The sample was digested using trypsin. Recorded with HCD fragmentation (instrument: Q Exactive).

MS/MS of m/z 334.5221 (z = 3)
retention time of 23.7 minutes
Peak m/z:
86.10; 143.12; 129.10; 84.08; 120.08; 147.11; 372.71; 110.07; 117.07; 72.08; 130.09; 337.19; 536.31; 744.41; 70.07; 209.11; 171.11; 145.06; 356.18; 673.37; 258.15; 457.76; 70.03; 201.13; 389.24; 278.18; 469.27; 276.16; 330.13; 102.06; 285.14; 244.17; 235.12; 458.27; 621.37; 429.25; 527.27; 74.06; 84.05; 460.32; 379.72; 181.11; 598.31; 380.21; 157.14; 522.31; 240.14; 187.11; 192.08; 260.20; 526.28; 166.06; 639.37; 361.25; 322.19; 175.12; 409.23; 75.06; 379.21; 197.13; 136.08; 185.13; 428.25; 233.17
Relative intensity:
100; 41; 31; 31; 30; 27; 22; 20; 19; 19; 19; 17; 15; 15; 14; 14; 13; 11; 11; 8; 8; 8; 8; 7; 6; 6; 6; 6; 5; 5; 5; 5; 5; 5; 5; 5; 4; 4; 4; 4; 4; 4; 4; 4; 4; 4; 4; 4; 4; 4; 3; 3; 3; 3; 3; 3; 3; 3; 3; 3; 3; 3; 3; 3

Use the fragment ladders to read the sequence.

The 3+ precursor ion, m/z 334.5221, has neutral mass 1000.544 Da.

Reading from the C-terminal end, the y series starts at water plus a proton (19.018):
y1 147.11: +128.09 = K
y2 276.16: +129.05 = E
y3 389.24: +113.08 = L/I
y4 536.31: +147.07 = F
y5 673.37: +137.06 = H
y6 744.41: +71.04 = A
What remains between the final y ion and the whole peptide (MH+)? 257.14 = a gap that may be E + K, or R + T (this step gives no order)

b series read N-terminus first; origin at a proton (1.007):
b2 145.06: +144.05 = a gap that may be G + S (this step gives no order)
b3 258.15: +113.09 = L/I

Partial sequence: [144.05]LAHFLEK. L stands for leucine or isoleucine, which have the same mass.

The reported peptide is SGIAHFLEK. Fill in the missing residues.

- SG: calculated 144.053, observed 144.05
Peptide mass: 1000.534 Da (calculated).

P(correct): 99%
Labelled peaks: 147.11 -> y1, 74.06 -> y1++, 276.16 -> y2, 389.24 -> y3, 536.31 -> y4, 673.37 -> y5, 337.19 -> y5++, 744.41 -> y6, 372.71 -> y6++, 429.25 -> y7++, 457.76 -> y8++, 145.06 -> b2, 258.15 -> b3, 129.10 -> y1-H2O, 130.09 -> y1-NH3, 240.14 -> b3-H2O, 117.07 -> a2, 143.12 -> internal GI-CO, 157.14 -> internal IA-CO, 171.11 -> internal GI, 181.11 -> internal AH-CO, 185.13 -> internal IA, 209.11 -> internal AH, 285.14 -> internal HF, 322.19 -> internal IAH, 356.18 -> internal AHF, 379.21 -> internal GIAH, 84.05 -> imm(E-H2O), 84.08 -> imm(K-NH3), 86.10 -> imm(L/I), 102.06 -> imm(E), 110.07 -> imm(H), 120.08 -> imm(F)